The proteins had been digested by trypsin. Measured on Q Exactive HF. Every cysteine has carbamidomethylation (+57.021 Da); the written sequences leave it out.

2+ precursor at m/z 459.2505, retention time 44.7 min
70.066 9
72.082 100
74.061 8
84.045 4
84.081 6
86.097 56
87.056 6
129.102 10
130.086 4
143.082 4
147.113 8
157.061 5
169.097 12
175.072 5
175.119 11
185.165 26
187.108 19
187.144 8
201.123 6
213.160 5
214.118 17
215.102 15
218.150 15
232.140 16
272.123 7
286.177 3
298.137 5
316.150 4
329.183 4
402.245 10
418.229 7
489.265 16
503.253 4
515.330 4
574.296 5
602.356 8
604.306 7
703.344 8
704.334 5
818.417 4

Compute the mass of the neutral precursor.
From (m/z − 1.00728) × 2 we get 916.486 Da.

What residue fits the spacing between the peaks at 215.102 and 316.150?
Peak-to-peak difference 101.048; matches threonine (T), residue mass 101.048.

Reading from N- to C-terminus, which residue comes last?
Lysine (K)

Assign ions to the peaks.
imm. V = 72.08 | imm. T = 74.06 | imm. E-H2O = 84.05 | imm. K-NH3 = 84.08 | imm. L/I = 86.10 | y1-H2O = 129.10 | y1-NH3 = 130.09 | internal-AA = 143.08 | y1 = 147.11 | a2 = 187.11 | y2-NH3 = 201.12 | b2 = 215.10 | y2 = 218.15 | internal-AAE = 272.12 | internal-TLA = 286.18 | b3-H2O = 298.14 | b3 = 316.15 | y3-H2O = 329.18 | y4 = 418.23 | y5 = 489.27 | y6 = 602.36 | y8 = 818.42

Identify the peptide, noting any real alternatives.
VDTLAAEAK [0.99]

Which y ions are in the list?
y1, y2, y4, y5, y6 and y8.